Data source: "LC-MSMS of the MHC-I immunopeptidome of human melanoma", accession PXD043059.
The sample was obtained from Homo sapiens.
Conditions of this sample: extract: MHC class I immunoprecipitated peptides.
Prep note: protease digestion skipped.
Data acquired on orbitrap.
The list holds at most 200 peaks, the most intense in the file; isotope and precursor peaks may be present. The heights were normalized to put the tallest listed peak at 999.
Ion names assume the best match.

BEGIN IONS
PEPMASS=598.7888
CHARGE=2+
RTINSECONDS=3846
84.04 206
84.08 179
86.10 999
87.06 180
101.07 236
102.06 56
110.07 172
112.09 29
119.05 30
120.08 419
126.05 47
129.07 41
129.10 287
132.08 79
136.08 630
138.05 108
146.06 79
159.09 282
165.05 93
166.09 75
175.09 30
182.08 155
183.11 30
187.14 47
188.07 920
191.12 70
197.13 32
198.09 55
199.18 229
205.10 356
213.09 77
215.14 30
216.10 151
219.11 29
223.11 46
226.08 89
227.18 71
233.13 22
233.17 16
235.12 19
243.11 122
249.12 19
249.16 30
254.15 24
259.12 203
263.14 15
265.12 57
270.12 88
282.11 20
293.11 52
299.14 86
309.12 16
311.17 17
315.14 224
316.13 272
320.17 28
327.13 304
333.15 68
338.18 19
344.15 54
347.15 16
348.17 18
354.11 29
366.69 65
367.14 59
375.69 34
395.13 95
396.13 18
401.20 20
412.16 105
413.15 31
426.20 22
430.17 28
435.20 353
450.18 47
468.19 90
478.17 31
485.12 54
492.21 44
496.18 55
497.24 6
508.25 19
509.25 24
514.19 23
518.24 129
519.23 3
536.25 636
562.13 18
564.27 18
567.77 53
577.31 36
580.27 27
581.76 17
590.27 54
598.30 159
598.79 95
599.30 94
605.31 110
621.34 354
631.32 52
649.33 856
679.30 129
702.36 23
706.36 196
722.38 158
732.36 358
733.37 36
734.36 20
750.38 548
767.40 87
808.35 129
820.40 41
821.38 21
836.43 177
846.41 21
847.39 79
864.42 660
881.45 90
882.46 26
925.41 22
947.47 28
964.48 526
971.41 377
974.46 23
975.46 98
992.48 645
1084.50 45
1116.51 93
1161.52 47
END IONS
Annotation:
205.10: y1 +W
333.15: y2 +Q
320.17: b2 +RY
435.20: b3 +D
536.25: b4 +T
649.33: b5 +I
750.38: b6 +T
375.69: b6^2+
864.42: b7 +N
992.48: b8 +Q
315.14: y2-18
316.13: y2-17
430.17: y3-17
518.24: b4-18
631.32: b5-18
732.36: b6-18
366.69: b6-18^2+
846.41: b7-18
847.39: b7-17
974.46: b8-18
975.46: b8-17
508.25: a4
621.34: a5
722.38: a6
964.48: a8
590.27: precursor-17^2+
598.79: precursor^2+
187.14: internal TI-28
197.13: internal TI-18
198.09: internal TN-18
215.14: internal TI
216.10: internal TN
243.11: internal NQ
344.15: internal TNQ
84.04: immonium Q-17
86.10: immonium L/I
87.06: immonium N
101.07: immonium Q
112.09: immonium R-17
136.08: immonium Y
159.09: immonium W
733.37: b6-18 isotope
First choice: RYDTITNQW (prob. 99%)
Modified residues: none
Elemental formula: C53H77N15O17
Calculated monoisotopic mass: 1195.5622 Da
Matched intensity: 57%
Bonds covered: 7 of 8
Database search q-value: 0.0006
Protein: Kelch-like protein 29 (KLHL29, Q96CT2)
Position in protein: 702-710
Species: Homo sapiens